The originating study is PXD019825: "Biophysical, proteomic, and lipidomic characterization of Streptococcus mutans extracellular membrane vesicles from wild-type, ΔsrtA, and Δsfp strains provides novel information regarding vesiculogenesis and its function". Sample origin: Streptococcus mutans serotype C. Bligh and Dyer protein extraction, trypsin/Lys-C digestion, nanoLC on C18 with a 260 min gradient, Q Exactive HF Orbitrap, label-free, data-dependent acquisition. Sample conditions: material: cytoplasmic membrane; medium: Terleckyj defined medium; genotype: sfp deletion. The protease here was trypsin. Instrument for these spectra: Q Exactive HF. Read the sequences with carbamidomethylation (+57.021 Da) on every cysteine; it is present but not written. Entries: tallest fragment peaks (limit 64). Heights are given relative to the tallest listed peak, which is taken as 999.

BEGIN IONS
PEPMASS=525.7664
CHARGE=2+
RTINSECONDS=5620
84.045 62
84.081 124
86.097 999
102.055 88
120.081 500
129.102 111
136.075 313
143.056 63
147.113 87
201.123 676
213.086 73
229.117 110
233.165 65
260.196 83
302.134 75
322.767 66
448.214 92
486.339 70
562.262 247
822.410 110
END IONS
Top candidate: DLFLNWDK
Confidence: very strong, 99%
Mods: none; Elemental formula: C50H71N11O14; Theoretical neutral mass: 1049.5182 Da; Bonds covered: 4 of 7; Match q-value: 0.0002; Protein's organism: Streptococcus mutans; Precursor neutral mass: 1049.518 Da
Peak assignments: 147.11 [y(1)]; 448.21 [y(3)]; 562.26 [y(4)]; 822.41 [y(6)]; 229.12 [b(2)]; 129.10 [y(1)-H2O]; 201.12 [a(2)]; 84.08 [K-NH3 immonium]; 86.10 [L/I immonium]; 120.08 [F immonium]